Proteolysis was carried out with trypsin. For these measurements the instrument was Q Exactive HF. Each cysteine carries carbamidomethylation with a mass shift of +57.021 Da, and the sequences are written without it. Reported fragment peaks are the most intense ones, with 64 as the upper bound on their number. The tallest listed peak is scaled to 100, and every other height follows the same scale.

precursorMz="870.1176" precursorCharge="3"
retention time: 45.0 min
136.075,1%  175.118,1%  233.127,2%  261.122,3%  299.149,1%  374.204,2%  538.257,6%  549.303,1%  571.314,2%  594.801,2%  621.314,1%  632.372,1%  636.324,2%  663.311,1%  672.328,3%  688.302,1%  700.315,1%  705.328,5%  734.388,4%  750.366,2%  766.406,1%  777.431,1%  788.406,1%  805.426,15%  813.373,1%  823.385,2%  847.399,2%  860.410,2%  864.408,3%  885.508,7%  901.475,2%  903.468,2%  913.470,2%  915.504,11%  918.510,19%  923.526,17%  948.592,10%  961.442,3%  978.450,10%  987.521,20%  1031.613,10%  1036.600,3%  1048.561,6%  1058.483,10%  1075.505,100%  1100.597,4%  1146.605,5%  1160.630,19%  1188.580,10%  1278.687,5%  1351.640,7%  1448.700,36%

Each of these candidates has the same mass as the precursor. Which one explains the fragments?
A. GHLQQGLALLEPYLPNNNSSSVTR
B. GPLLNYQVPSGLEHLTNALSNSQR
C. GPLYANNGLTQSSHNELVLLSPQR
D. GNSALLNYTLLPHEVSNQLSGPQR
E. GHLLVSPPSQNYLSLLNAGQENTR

The answer is GHLQQGLALLEPYLPNNNSSSVTR, option A. Matched b and y ion counts: 16 for A, 1 for B, 1 for C, 3 for D and 1 for E.

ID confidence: near certain, 99%
Annotation: y1 = 175.118 | y6 = 636.324 | y7 = 750.366 | y8 = 864.408 | y9 = 978.450 | y10 = 1075.505 | y10^2 = 538.257 | y11 = 1188.580 | y11^2 = 594.801 | y12 = 1351.640 | y13 = 1448.700 | b6 = 621.314 | b7 = 734.388 | b8 = 805.426 | b9 = 918.510 | b11 = 1160.630 | y10-17 = 1058.483 | b8-17 = 788.406 | b9-17 = 901.475 | a8 = 777.431 | int(PY-28) = 233.127 | int(PY) = 261.122 | int(PYL) = 374.204 | immonium Y = 136.075